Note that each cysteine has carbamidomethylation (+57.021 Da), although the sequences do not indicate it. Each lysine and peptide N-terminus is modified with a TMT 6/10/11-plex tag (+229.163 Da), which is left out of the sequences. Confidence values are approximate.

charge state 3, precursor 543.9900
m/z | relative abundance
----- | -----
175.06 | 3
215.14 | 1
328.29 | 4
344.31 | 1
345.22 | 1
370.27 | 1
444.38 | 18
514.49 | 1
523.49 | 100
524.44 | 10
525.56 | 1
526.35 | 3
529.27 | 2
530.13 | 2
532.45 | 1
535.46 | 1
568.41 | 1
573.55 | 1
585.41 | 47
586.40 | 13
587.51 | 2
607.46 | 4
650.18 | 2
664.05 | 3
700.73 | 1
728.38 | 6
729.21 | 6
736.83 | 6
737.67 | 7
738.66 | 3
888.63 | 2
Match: TIEKDPALER
Confidence in the match: 99%
PTMs: only the fixed ones
Elemental formula: C66[13C]8H126N16[15N]2O22
Monoisotopic mass: 1628.9503 Da
Matched intensity: 77%
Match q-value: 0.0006
Protein match: Chaperone protein ClpB 2 (clpB2, O34209)
Position in protein: 328-337
Observed mass: 1628.948 Da
Residues whose order the peaks leave open: T1-I2, K4-D5, P6-A7
Explained peaks:
y1	175.06
y5	585.41
y7^2+	529.27
b2	444.38
b5^2+	523.49
b7^2+	607.46
b8^2+	664.05
b9^2+	728.38
y5 13C	586.40

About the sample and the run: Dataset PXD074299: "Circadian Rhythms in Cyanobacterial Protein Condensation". The biological source of the sample is Synechococcus elongatus PCC 7942 = FACHB-805. The study asks how the circadian clock controls glycogen metabolism in the cyanobacterium Synechococcus elongatus PCC 7942, focusing on rhythmic condensation of glycogen synthase GlgA. Cells collected at dawn and dusk were separated into insoluble pellet and soluble supernatant fractions, and their proteomes were compared by TMT-labelled quantitative proteomics. Conditions of this sample: strain: PCC 7942; time: dawn; extract: soluble supernatant fraction. Digest: trypsin. Fragmentation by CID; spectra measured on Orbitrap Fusion Lumos. Fragment tolerance: 0.5 m/z.